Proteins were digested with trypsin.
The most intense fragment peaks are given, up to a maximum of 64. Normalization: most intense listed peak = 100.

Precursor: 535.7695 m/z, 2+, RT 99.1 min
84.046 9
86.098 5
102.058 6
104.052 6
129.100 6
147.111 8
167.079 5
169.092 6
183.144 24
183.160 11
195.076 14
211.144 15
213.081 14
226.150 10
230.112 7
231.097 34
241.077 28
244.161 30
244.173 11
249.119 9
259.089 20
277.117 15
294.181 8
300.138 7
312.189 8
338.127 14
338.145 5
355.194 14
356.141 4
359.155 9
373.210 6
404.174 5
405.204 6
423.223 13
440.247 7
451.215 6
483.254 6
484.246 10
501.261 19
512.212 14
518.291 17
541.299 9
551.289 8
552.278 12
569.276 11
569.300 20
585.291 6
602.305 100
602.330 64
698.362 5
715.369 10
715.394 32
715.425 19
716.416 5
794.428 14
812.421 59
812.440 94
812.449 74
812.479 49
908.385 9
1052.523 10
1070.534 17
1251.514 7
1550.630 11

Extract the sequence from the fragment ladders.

The precursor m/z of 535.7695 at charge 2+ translates to a neutral mass of 1069.524 Da.

y ladder as read from the C-terminus, with water plus a proton (19.018) as the base:
y1 147.111: +128.093 = K
y2 244.161: +97.050 = P
y3 373.210: +129.049 = E
y4 501.261: +128.051 = Q
y5 602.305: +101.044 = T
y6 715.394: +113.089 = L/I
y7 812.449: +97.055 = P
Taking the last y ion from MH+ leaves 258.08 = a gap consistent with E + E

b ladder as read from the N-terminus, with a proton (1.007) as the base:
b2 259.089: +258.082 = a gap consistent with E + E
b3 356.141: +97.052 = P

Sequence with mass gaps: (258.082 Da)PLTQEPK. Read L as L or I.

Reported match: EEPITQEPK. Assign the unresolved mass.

258.082 Da is EE, whose residues add up to 258.085.
The peptide's calculated mass is 1069.529 Da.

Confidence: firm
Peak assignments: y1 (147.11), y2 (244.16), y3 (373.21), y4 (501.26), y5 (602.31), y6 (715.39), y7 (812.45), b2 (259.09), b3 (356.14), y1-H2O (129.10), y2-H2O (226.15), y3-H2O (355.19), y4-H2O (483.25), y4-NH3 (484.25), y5-NH3 (585.29), y6-NH3 (698.36), y7-H2O (794.43), b2-H2O (241.08), b3-H2O (338.13), b4-H2O (451.22), a2 (231.10), internal PIT (312.19), internal TQE (359.16), internal PITQ (440.25), immonium L/I (86.10)